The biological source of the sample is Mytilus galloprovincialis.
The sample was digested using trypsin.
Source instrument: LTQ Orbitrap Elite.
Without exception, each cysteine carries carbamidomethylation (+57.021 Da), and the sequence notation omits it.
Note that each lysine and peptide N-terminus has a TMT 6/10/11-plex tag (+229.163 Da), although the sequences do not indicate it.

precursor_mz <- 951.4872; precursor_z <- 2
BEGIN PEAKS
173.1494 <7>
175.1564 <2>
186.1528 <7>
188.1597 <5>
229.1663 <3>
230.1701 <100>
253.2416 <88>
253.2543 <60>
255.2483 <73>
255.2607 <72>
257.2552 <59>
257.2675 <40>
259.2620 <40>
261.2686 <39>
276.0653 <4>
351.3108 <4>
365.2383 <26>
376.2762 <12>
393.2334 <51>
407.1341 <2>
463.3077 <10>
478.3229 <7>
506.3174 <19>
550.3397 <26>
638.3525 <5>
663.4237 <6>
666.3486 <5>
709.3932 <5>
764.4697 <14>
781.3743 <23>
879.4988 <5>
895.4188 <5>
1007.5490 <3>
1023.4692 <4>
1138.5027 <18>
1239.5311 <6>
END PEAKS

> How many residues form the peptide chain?
12 residues in total.

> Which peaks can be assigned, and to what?
376.2762  y1+
463.3077  y2+
550.3397  y3+
663.4237  y4+
764.4697  y5+
879.4988  y6+
1007.5490  y7+
393.2334  b1+
506.3174  b2+
666.3486  b3+
781.3743  b4+
895.4188  b5+
1023.4692  b6+
1138.5027  b7+
365.2383  a1+
478.3229  a2+
638.3525  a3+
230.1701  cleaved tag

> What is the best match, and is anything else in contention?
{"YICDNQDTISSK": "very high, 99%"}